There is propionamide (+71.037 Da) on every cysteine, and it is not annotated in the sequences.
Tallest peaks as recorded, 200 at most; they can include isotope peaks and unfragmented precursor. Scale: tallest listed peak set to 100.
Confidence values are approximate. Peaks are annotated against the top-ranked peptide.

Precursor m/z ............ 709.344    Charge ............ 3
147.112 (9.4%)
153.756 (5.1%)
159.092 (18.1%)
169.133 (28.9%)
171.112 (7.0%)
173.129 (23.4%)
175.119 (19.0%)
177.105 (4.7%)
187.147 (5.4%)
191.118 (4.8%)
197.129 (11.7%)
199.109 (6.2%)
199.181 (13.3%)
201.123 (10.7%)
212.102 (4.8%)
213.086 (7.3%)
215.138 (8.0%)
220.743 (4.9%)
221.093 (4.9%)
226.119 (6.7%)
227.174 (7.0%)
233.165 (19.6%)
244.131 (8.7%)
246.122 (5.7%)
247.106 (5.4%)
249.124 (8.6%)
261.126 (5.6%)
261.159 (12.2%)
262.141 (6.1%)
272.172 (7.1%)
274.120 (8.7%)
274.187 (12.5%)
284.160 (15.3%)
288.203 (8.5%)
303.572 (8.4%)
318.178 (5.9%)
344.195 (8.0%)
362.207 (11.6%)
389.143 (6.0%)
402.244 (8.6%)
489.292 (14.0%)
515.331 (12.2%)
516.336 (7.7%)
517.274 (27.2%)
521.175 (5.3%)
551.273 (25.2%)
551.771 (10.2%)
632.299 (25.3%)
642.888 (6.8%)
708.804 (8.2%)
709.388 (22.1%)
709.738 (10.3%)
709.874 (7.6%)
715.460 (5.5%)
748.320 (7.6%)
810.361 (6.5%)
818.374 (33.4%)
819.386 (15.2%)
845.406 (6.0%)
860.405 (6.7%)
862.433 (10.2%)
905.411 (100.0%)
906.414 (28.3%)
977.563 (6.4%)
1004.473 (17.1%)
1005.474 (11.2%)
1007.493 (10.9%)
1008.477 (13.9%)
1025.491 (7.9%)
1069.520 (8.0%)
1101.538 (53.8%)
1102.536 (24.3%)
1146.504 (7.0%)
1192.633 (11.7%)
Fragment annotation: 159.092 imm W, 169.133 int PV-CO, 171.112 int LG, 175.119 y1, 197.129 int PV, 215.138 int TL, 233.165 a2, 246.122 int SW-CO, 249.124 int FT, 261.126 int YP, 261.159 b2, 274.120 int SW, 274.187 y2, 284.160 int PVS, 344.195 b3-H2O, 362.207 b3, 389.143 int SWD, 517.274 y4, 551.273 y9 2+, 551.771 y9 2+ M+1, 632.299 y5, 818.374 y6, 845.406 b8-NH3, 862.433 b8, 905.411 y7, 906.414 y7 M+1, 1004.473 y8, 1005.474 y8 M+1, 1007.493 b9-H2O, 1008.477 b9-NH3, 1025.491 b9, 1101.538 y9, 1102.536 y9 M+1
Candidates, best first:
1. IFTLGNSEYPVSWDNEVR (99%)
Formula: C96H140N24O31
Share of listed intensity explained: 64%
Bonds covered: 11 of 17
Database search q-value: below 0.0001
Source protein: protein-histidine N-methyltransferase (SETD3, F6R2J7)
Protein positions: 415-432
Measured neutral mass: 2125.010 Da

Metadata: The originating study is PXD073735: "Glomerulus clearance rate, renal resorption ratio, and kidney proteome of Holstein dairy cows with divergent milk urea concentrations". The sample is from Bos taurus. Sample conditions: strain: German Holstein; material: kidney cortex and medulla; medium: total mixed ration, 15% crude protein. Protease for the digest: trypsin. Which instrument? Q Exactive HF.